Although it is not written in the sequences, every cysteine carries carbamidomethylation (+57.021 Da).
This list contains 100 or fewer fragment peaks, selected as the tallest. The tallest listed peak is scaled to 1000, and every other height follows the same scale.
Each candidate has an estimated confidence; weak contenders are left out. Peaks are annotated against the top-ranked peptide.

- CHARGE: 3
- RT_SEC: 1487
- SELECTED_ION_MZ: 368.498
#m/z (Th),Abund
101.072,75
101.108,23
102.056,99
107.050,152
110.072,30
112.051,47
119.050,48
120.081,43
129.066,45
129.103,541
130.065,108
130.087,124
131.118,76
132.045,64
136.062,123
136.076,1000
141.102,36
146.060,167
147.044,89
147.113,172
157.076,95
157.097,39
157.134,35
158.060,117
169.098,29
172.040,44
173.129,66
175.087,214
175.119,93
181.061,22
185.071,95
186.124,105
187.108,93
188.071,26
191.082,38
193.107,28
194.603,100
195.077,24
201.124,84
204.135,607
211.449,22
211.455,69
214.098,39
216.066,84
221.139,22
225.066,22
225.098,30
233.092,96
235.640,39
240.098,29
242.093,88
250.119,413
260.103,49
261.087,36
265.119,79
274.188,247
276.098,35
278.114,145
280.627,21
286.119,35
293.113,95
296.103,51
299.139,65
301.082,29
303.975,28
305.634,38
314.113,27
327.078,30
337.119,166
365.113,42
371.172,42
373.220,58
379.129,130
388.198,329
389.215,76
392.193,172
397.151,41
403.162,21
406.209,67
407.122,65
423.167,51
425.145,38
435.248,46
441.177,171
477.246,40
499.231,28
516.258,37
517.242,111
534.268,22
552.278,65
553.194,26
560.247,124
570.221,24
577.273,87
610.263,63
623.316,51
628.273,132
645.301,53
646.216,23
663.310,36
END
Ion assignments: immonium Q (101.072); immonium K (101.108); immonium E (102.056); y1-H2O (129.103); y1-NH3 (130.087); immonium Y (136.076); y1 (147.113); y2-H2O (186.124); y2-NH3 (187.108); y2 (204.135); a2 (250.119); b2-H2O (260.103); b2-NH3 (261.087); b2 (278.114); y3-H2O (388.198); y3 (406.209); b3-H2O (423.167); b3 (441.177); y4-H2O (516.258); y4-NH3 (517.242); y4 (534.268); b4-NH3 (553.194); b4 (570.221); y5-H2O (645.301); y5 (663.310)
Peptide matches:
- NYYEQW[Oxidation]GK (confidence 90%)
Formula: C51H66N12O16
Monoisotopic mass: 1102.4720 Da
Share of listed intensity explained: 47%
Bond coverage: 6 of 7
Protein: Heterogeneous nuclear ribonucleoproteins A2/B1 (Hnrnpa2b1, O88569)
Protein positions: 39-46
Residues the ladder does not order: N1-Y2

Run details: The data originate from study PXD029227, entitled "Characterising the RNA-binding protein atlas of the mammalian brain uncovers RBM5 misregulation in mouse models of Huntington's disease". The sample was obtained from Mus musculus. The sample: material: brain hemisphere dissociated cells; genotype: wild type (R6/2 littermate); treatment: UV cross-linked (254 nm); extract: oligo(dT) pull-down of RNA-bound peptides; method: Q Exactive HF, C18 nanoLC, DDA. Proteolytic enzyme: trypsin. Frag. method: HCD.